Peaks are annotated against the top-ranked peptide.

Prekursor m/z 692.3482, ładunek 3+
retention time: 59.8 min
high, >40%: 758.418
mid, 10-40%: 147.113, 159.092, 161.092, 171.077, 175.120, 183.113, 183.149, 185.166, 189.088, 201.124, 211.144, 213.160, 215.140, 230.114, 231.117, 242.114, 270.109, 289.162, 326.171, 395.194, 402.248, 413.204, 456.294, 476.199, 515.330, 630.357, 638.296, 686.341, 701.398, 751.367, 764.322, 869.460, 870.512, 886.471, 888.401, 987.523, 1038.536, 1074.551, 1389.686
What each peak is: 758.42 [y7]; 515.33 [y4]; 326.17 [int. DPI]; 1074.55 [y10]; 171.08 [b2-H2O]; 630.36 [y5]; 402.25 [y3]; 175.12 [y1]; 869.46 [y8-NH3]; 189.09 [b2]; 183.15 [int. PI-CO]; 242.11 [b3-H2O]; 886.47 [y8]; 701.40 [y6]; 161.09 [a2]; 987.52 [y9]; 201.12 [int. SI]; 413.20 [int. PIDS]; 888.40 [b9]; 476.20 [b5]; 230.11 [int. TQ]; 211.14 [int. PI]; 183.11 [int. SI-H2O]; 289.16 [y2]; 1389.69 [y13]; 686.34 [b7]
Sequence: STATDPIDSISTQGADILNR
How sure: very strong
PTMs: none; Mass error: +2.4 ppm; Explained intensity: 75%; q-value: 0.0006; Neutral mass: 2074.023 Da; Stretches of unproven order: S1-T2, A3-D5, P6-I7, D8-S9

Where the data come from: Proteins were digested with trypsin. Fragmentation: HCD.